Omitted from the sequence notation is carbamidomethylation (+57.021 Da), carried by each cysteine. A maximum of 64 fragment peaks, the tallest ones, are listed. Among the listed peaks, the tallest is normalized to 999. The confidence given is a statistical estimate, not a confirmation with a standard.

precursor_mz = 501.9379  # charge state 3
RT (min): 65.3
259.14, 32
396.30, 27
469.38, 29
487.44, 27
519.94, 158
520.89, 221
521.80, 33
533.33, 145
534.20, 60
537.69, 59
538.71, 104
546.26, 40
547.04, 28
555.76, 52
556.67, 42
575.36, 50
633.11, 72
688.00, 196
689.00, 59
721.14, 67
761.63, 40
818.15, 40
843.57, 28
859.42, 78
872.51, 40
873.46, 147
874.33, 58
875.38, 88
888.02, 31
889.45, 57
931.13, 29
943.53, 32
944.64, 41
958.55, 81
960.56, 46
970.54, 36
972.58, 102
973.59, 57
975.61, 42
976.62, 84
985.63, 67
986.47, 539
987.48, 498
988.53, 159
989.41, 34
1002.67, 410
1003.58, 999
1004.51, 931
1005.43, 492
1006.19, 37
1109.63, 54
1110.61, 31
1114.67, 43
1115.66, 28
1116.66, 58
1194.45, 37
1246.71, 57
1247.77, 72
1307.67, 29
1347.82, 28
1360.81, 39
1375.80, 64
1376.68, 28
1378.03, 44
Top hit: LLM(ox)EIIPEHHQK 0.90
Molecular formula: C67H110N18O19S
Monoisotopic mass: 1502.7915 Da
Error: +0.2 ppm
Explained intensity: 11%
Observed mass: 1502.792 Da
Assigned peaks: 259.14 z2, 396.30 z3, 533.33 z4, 688.00 z11²⁺ or c11²⁺, 843.57 c7, 872.51 z7, 972.58 c8, 985.63 z8, 1109.63 c9, 1114.67 z9, 1246.71 c10

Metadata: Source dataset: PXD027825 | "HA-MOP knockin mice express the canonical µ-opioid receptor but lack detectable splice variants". The material is from Mus musculus. Sample conditions: material: brain HA immunoprecipitate, HA-MOP gel band; genotype: HA-MOP knock-in (HA-tagged Oprm1); treatment: etonitazene; dose: 30 µg/kg i.p; time: 30 min; extract: anti-HA immunoprecipitation, in-gel tryptic digest. Peptides were generated by digestion with trypsin. Instrument used: LTQ Orbitrap Velos. Fragmentation used: ETD. Fragment tolerance: 0.5 m/z.